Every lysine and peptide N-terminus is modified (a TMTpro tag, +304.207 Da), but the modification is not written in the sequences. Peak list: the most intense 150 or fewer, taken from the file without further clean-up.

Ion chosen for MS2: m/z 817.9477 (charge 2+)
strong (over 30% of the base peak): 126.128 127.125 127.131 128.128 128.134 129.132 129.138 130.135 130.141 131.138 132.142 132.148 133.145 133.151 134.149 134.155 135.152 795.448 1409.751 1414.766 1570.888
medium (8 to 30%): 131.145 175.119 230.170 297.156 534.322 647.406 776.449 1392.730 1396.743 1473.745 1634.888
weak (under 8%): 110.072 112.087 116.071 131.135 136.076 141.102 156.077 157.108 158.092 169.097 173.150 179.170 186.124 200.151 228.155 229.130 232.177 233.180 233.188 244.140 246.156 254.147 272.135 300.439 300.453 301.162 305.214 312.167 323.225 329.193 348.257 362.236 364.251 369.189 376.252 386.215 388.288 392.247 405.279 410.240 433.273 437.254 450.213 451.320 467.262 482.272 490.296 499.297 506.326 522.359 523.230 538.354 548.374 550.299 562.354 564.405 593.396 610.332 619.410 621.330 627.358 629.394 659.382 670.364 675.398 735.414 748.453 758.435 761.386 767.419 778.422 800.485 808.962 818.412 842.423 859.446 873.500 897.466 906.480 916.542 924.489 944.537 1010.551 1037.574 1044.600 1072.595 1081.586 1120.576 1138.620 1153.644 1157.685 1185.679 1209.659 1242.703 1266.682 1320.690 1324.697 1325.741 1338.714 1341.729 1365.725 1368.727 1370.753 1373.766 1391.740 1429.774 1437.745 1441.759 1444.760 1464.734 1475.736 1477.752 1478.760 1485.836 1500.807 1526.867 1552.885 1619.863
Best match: GATLEPAQLGM(+15.99)AR
Certainty: 90%
Other contenders: none in contention
Elemental formula: C63[13C]7H120N18[15N]2O22S
Calculated mass: 1633.8782 Da
Precursor mass error: +1.6 ppm
Bonds covered: 12 of 12
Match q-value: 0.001
Taxon: Homo sapiens
Measured neutral mass: 1633.881 Da
Interpreted peaks:
| m/z | ion |
|---|---|
| 112.087 | imm R-NH3 |
| 126.128 | tag reporter |
| 127.125 | tag reporter |
| 127.131 | tag reporter |
| 128.128 | tag reporter |
| 128.134 | tag reporter |
| 129.132 | tag reporter |
| 129.138 | tag reporter |
| 130.135 | tag reporter |
| 130.141 | tag reporter |
| 131.135 | tag reporter |
| 131.138 | tag reporter |
| 131.145 | tag reporter |
| 132.142 | tag reporter |
| 132.148 | tag reporter |
| 133.145 | tag reporter |
| 133.151 | tag reporter |
| 134.149 | tag reporter |
| 134.155 | tag reporter |
| 135.152 | tag reporter |
| 157.108 | y1-H2O |
| 158.092 | y1-NH3 |
| 175.119 | y1 |
| 229.130 | y2-NH3 |
| 246.156 | y2 |
| 305.214 | cleaved tag |
| 329.193 | y3-CH4SO |
| 362.236 | b1 |
| 386.215 | y4-CH4SO |
| 405.279 | a2 |
| 433.273 | b2 |
| 450.213 | y4 |
| 499.297 | y5-CH4SO |
| 506.326 | a3 |
| 534.322 | b3 |
| 619.410 | a4 |
| 627.358 | y6-CH4SO |
| 629.394 | b4-H2O |
| 647.406 | b4 |
| 748.453 | a5 |
| 758.435 | b5-H2O |
| 776.449 | b5 |
| 795.448 | y8-CH4SO |
| 842.423 | y8-NH3 |
| 859.446 | y8 |
| 873.500 | b6 |
| 916.542 | a7 |
| 924.489 | y9-CH4SO |
| 944.537 | b7 |
| 1037.574 | y10-CH4SO |
| 1044.600 | a8 |
| 1072.595 | b8 |
| 1138.620 | y11-CH4SO |
| 1157.685 | a9 |
| 1185.679 | b9 |
| 1209.659 | y12-CH4SO |
| 1242.703 | b10 |
| 1325.741 | b11-CH4SO |
| 1634.888 | prec |

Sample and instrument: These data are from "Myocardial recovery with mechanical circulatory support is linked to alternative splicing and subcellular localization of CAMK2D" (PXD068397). Organism of origin: Homo sapiens. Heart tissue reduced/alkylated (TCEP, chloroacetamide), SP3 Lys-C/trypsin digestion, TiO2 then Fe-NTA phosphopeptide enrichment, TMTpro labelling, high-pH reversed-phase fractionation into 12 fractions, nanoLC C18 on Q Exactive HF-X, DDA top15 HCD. The digesting enzyme was trypsin. Recorded on Q Exactive HF-X. The peak lists were processed by MaxQuant, which moves fragments of known charge to their 1+ m/z.